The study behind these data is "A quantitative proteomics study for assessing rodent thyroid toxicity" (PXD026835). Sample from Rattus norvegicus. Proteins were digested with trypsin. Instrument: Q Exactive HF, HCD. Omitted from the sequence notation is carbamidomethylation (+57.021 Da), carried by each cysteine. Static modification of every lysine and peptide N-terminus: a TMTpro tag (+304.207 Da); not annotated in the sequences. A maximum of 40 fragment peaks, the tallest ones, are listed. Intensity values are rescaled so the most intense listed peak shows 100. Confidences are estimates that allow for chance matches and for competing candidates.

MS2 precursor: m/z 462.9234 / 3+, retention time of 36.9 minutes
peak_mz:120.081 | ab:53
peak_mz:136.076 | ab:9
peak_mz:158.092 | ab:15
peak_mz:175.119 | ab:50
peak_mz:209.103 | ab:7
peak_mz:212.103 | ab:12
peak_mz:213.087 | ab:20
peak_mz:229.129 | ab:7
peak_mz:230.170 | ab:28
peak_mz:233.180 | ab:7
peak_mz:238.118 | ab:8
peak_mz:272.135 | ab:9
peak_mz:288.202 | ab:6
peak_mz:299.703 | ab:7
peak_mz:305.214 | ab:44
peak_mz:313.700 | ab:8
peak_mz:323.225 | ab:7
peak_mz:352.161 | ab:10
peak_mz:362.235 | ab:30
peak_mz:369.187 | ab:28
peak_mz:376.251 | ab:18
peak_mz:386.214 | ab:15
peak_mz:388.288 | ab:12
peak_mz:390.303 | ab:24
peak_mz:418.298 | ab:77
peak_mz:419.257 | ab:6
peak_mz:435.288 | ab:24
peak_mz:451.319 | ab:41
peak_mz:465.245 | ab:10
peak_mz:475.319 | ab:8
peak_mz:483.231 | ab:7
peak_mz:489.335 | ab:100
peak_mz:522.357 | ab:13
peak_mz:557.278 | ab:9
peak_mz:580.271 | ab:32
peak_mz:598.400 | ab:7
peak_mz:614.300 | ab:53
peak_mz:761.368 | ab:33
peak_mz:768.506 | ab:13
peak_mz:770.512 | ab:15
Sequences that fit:
1) IAHFGGNPNR (99%)
Error: -0.4 ppm; Intensity explained: 62%; Backbone bonds with an ion: 7 of 9; Precursor neutral mass: 1385.748 Da; Peptide ends: one end was not made by the enzyme
Peak identities: 120.081 [imm F], 158.092 [y1-NH3], 175.119 [y1], 209.103 [AH internal], 212.103 [NP internal], 272.135 [y2-NH3], 305.214 [tag ion], 313.700 [b3++], 369.187 [y3-NH3], 386.214 [y3], 390.303 [a1], 418.298 [b1], 483.231 [y4-NH3], 489.335 [b2], 557.278 [y5], 598.400 [a3], 614.300 [y6], 761.368 [y7]